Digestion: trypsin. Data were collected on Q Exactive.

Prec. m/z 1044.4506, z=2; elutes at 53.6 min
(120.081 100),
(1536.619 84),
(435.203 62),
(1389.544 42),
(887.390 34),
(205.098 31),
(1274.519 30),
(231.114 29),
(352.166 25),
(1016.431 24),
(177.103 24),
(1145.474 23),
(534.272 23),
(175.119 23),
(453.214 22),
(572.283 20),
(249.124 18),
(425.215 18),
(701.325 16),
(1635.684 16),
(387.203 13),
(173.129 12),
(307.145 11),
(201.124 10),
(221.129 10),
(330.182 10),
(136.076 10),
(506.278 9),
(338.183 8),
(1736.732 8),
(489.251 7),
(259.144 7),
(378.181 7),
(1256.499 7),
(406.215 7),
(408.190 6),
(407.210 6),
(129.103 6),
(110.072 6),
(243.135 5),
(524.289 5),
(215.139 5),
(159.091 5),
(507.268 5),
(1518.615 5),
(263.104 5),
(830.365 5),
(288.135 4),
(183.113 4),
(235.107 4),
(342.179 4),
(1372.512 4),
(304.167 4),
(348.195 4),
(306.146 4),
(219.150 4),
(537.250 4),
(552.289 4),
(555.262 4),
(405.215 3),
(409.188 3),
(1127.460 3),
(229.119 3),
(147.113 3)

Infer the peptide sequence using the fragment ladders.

The precursor, m/z 1044.4506 with charge state 2+, has neutral mass 2086.887 Da.

The y series is read from the C-terminus and starts from water plus a proton (19.018):
y1 175.119: +156.101 = R
y2 338.183: +163.064 = Y
y3 425.215: +87.032 = S
y4 572.283: +147.068 = F
y5 701.325: +129.042 = E
y6 830.365: +129.040 = E
y7 887.390: +57.025 = G
y8 1016.431: +129.041 = E
y9 1145.474: +129.043 = E
y10 1274.519: +129.045 = E
y11 1389.544: +115.025 = D
y12 1536.619: +147.075 = F
y13 1635.684: +99.065 = V
y14 1736.732: +101.048 = T
From the final y ion to the full peptide (MH+): 351.16 = a gap (residues unknown)

b series, read from the N-terminus, starting from a proton (1.007):
b2 205.098: +204.091 = maybe F + G; order not shown
b3 352.166: +147.068 = F
b4 453.214: +101.048 = T

Combined: [gap 204.091]FTVFDEEEGEEFSYR. These steps give only the mass of each gap.

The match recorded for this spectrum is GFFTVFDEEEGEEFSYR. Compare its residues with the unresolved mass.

Gap 204.091 -> GF (204.090)
The peptide's calculated mass is 2086.880 Da.

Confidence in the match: confident, 99%
Peak identities: 120.081 = imm(F), 136.076 = imm(Y), 173.129 = int. TV-28, 175.119 = y1, 177.103 = a2, 183.113 = int. TV-18, 201.124 = int. TV, 205.098 = b2, 221.129 = int. FT-28, 231.114 = int. FT-18, 235.107 = int. FS, 249.124 = int. FT, 263.104 = int. FD, 330.182 = int. FTV-18, 338.183 = y2, 348.195 = int. FTV, 352.166 = b3, 408.190 = y3-17, 425.215 = y3, 435.203 = b4-18, 453.214 = b4, 534.272 = b5-18, 555.262 = y4-17, 572.283 = y4, 701.325 = y5, 830.365 = y6, 887.390 = y7, 1016.431 = y8, 1127.460 = y9-18, 1145.474 = y9, 1256.499 = y10-18, 1274.519 = y10, 1372.512 = y11-17, 1389.544 = y11, 1518.615 = y12-18, 1536.619 = y12, 1635.684 = y13, 1736.732 = y14